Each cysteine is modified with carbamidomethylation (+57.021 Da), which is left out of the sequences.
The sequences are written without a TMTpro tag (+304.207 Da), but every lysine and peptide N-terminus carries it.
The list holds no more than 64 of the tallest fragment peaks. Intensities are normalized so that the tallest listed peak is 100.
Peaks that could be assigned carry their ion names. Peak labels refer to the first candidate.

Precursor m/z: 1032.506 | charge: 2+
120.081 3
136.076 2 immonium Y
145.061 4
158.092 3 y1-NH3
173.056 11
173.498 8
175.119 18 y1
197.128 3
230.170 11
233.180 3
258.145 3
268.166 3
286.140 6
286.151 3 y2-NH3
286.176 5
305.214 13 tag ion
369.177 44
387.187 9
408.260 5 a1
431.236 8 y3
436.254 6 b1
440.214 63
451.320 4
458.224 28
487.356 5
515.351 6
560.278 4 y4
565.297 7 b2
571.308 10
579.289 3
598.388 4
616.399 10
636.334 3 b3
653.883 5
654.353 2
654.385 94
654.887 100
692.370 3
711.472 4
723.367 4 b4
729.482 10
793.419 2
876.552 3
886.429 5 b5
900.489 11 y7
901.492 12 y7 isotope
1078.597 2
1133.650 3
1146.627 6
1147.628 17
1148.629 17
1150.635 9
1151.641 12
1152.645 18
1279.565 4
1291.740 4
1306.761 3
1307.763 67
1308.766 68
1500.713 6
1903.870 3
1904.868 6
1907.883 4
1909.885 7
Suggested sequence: MEASYYDNIIEQQR
ID confidence: 0.90
Mods: only the fixed ones
Intensity explained: 13%
Bonds covered: 9 of 13
Source protein: Dedicator of cyto-kinesis 3 (Dock3, F1M4N6)
Position in protein: 1336-1349
Measured neutral mass: 2062.997 Da
Order taken from the database: Y6-D7, N8-I10

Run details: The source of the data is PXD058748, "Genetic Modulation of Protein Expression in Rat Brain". Organism of origin: Rattus norvegicus. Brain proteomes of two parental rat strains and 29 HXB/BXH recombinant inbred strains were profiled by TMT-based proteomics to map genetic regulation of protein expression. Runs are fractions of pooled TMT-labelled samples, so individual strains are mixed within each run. Recorded for this sample: material: whole brain. Protease for the digest: trypsin. Instrument: Orbitrap Fusion (fragmentation by HCD).